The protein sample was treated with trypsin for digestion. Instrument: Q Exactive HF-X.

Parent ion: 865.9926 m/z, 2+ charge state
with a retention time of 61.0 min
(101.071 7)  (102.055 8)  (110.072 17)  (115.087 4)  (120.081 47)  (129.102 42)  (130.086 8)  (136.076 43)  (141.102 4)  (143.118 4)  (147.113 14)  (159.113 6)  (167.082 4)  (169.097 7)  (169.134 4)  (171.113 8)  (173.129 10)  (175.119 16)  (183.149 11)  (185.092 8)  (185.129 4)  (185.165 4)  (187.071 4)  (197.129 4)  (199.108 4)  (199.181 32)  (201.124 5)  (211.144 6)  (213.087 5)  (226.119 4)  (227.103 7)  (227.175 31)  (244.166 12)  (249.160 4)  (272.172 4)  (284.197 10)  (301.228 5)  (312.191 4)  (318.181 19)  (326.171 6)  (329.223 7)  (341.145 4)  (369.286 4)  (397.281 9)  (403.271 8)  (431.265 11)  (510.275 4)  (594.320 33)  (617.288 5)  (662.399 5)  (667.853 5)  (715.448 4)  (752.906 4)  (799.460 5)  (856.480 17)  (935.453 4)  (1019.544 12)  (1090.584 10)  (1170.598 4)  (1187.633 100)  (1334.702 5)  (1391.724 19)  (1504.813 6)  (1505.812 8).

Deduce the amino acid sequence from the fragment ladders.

Precursor record: m/z 865.9926 | charge 2+ | neutral mass 1729.971 Da.

Stepping through the y ions from the C-terminus, beginning from water plus a proton (19.018):
y1 175.119: +156.101 = R
y 662.399: +487.280 = an unresolved gap
y 799.460: +137.061 = H
y 856.480: +57.020 = G
y 1019.544: +163.064 = Y
y 1090.584: +71.040 = A
y 1187.633: +97.049 = P
y 1334.702: +147.069 = F
y 1391.724: +57.022 = G
y 1504.813: +113.089 = L/I
From: last y ion; to: whole peptide (MH+); difference: 226.16 = maybe L/I + L/I

With a proton (1.007) as the starting point, the b ladder from the N-terminus reads:
b2 227.175: +226.168 = maybe L/I + L/I
b4 397.281: +170.106 = tentatively A + V, or G + L/I, order unknown

Reading, N- to C-terminus: (226.168 Da)LGFPAYGH(487.280 Da)R (unresolved stretches are given as masses). L is written for L/I.

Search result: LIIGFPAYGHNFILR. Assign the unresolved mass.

- LI: calculated 226.168, observed 226.168
- NFIL: calculated 487.279, observed 487.280
Total: 1729.967 Da calculated, 1729.971 Da from the precursor.

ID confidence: very high, 99%
Peaks accounted for:
- immonium H, 110.072
- immonium F, 120.081
- immonium Y, 136.076
- int(PA-CO), 141.102
- int(IG-CO), 143.118
- int(PA), 169.097
- int(IG), 171.113
- y1, 175.119
- a2, 199.181
- b2, 227.175
- int(IIG), 284.197
- int(IGF), 318.181
- a4, 369.286
- b4, 397.281
- int(IIGF), 431.265
- y8++, 510.275
- y10++, 594.320
- y5, 662.399
- y11++, 667.853
- y13++, 752.906
- y6, 799.460
- y7, 856.480
- y8, 1019.544
- y9, 1090.584
- y10-NH3, 1170.598
- y10, 1187.633
- y11, 1334.702
- y12, 1391.724
- y13, 1504.813
- y13 M+1, 1505.812